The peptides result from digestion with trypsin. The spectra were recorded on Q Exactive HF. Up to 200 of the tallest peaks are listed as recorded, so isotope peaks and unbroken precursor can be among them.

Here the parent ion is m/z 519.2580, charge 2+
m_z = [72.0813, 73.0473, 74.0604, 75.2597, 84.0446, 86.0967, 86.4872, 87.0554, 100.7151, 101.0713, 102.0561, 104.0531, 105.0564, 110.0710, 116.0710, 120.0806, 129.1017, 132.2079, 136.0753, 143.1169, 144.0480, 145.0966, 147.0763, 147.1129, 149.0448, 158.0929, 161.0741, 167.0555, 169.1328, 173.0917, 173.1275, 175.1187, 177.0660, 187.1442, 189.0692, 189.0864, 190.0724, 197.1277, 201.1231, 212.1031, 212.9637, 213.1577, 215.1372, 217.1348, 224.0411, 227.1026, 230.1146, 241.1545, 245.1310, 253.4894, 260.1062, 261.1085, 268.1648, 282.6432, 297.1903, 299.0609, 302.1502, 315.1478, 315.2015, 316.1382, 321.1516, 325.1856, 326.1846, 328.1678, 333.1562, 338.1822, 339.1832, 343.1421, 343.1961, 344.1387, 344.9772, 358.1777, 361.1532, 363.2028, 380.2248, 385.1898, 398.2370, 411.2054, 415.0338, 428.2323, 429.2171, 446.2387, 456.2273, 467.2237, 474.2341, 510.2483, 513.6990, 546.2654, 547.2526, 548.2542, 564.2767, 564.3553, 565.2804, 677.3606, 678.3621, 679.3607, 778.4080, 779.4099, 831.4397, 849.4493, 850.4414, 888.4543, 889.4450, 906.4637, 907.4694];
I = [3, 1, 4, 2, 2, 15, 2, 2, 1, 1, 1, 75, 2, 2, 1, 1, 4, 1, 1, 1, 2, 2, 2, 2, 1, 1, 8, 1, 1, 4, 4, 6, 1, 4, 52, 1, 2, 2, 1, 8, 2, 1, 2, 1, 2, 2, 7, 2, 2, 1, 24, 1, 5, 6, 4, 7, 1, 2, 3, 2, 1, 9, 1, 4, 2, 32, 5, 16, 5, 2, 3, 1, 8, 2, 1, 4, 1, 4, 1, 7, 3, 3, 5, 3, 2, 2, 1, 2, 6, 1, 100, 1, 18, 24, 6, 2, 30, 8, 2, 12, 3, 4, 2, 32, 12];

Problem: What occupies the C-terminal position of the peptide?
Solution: Arginine, i.e. R.

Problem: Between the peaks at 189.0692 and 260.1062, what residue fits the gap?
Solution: Gap of 71.0370 observed, consistent with residue mass 71.0371 for alanine (A).

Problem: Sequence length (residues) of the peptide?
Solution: 9 residues in total.

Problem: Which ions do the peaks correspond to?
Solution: 175.1187 is y1 +R, 338.1822 is y2 +Y, 467.2237 is y3 +E, 564.2767 is y4 +P, 282.6432 is y4^2+, 677.3606 is y5 +L, 778.4080 is y6 +T, 849.4493 is y7 +A, 906.4637 is y8 +G, 189.0692 is b2 +MG, 260.1062 is b3 +A, 361.1532 is b4 +T, 474.2341 is b5 +L, 158.0929 is y1-NH3, 321.1516 is y2-NH3, 546.2654 is y4-H2O, 547.2526 is y4-NH3, 831.4397 is y7-H2O, 888.4543 is y8-H2O, 889.4450 is y8-NH3, 343.1421 is b4-H2O, 456.2273 is b5-H2O, 161.0741 is a2, 333.1562 is a4, 510.2483 is p-H2O^2+, 145.0966 is AT-CO internal, 173.0917 is AT internal, 187.1442 is TL-CO internal, 197.1277 is TL-H2O internal, 212.1031 is GAT-H2O internal, 215.1372 is TL internal, 227.1026 is PE internal, 230.1146 is GAT internal, 343.1961 is GATL internal, 74.0604 is imm(T), 84.0446 is imm(E-H2O), 86.0967 is imm(L/I), 102.0561 is imm(E), 104.0531 is imm(M), 136.0753 is imm(Y), 105.0564 is imm(M) isotope, 190.0724 is b2 isotope, 261.1085 is b3 isotope, 339.1832 is y2 isotope, 548.2542 is y4-NH3 isotope, 565.2804 is y4 isotope, 678.3621 is y5 isotope, 679.3607 is y5 2nd isotope, 779.4099 is y6 isotope, 907.4694 is y8 isotope

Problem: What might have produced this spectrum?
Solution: MGATLPEYR
Assignment confidence: 99%

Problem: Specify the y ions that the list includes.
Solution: y1, y2, y3, y4, y5, y6, y7 and y8.

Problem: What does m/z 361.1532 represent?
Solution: The peak at m/z 361.1532 is b4: the first 4 residues (MGAT), charge 1+.